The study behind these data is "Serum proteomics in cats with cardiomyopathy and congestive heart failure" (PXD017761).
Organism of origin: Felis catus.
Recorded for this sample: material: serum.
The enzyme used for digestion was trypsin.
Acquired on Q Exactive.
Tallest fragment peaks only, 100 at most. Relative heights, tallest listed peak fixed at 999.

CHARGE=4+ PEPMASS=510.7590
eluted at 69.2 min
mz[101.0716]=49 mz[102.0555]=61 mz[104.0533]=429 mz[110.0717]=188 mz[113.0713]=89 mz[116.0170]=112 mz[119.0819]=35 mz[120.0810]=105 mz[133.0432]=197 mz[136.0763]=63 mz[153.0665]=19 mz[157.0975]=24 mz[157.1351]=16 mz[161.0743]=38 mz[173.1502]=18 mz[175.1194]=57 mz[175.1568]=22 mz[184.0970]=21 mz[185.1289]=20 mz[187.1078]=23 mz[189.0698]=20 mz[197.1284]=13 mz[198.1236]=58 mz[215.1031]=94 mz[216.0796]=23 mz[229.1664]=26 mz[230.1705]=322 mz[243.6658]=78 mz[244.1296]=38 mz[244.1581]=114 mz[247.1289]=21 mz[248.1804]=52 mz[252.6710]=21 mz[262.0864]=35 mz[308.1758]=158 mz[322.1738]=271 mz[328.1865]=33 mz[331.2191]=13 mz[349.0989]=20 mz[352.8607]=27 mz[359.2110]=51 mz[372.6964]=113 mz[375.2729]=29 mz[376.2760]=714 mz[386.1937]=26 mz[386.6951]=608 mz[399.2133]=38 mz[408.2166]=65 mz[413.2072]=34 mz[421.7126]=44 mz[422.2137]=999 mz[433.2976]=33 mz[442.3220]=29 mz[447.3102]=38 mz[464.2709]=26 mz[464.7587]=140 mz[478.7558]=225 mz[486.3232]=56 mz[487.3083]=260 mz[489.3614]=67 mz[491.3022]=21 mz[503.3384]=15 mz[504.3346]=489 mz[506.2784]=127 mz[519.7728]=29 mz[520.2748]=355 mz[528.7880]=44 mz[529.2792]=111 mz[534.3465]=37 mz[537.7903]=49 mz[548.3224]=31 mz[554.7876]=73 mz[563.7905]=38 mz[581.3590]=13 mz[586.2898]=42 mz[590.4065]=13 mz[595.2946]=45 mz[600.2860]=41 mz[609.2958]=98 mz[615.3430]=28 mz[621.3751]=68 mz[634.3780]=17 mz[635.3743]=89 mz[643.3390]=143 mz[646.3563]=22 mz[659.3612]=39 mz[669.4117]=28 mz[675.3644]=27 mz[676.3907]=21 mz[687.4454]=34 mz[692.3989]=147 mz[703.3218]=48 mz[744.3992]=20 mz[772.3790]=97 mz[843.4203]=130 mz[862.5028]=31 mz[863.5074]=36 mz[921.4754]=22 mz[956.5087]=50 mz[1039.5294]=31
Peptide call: [+229.1629]-EFHEAITC[+57.0215]MGMQK[+229.1629]
Match probability: 99%
Alternatives: none
Modified residues: a TMT 6/10/11-plex tag on the N-terminus, carbamidomethylation on C8 and a TMT 6/10/11-plex tag on K13
Formula: C82[13C]8H144N20[15N]2O25S3
Precursor mass error: +1.2 ppm
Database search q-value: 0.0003
Measured neutral mass: 2039.007 Da
Ions assigned: 376.2760 = y1; 504.3346 = y2; 252.6710 = y2(2+); 635.3743 = y3; 692.3989 = y4; 359.2110 = b1; 506.2784 = b2; 643.3390 = b3; 322.1738 = b3(2+); 772.3790 = b4; 386.6951 = b4(2+); 843.4203 = b5; 422.2137 = b5(2+); 956.5087 = b6; 478.7558 = b6(2+); 529.2792 = b7(2+); 609.2958 = b8(2+); 703.3218 = b10(2+); 486.3232 = y2-H2O; 487.3083 = y2-NH3; 244.1581 = y2-NH3(2+); 675.3644 = y4-NH3; 413.2072 = b5-H2O(2+); 520.2748 = b7-H2O(2+); 600.2860 = b8-H2O(2+); 331.2191 = a1; 615.3430 = a3; 157.1351 = int AI-CO; 161.0743 = int MG-CO; 185.1289 = int AI; 189.0698 = int MG; 262.0864 = int TC[+57.0215]; 349.0989 = int C[+57.0215]MG; 101.0716 = imm(Q); 102.0555 = imm(E); 104.0533 = imm(M); 110.0717 = imm(H); 120.0810 = imm(F); 133.0432 = imm(C(cam)); 230.1705 = whole tag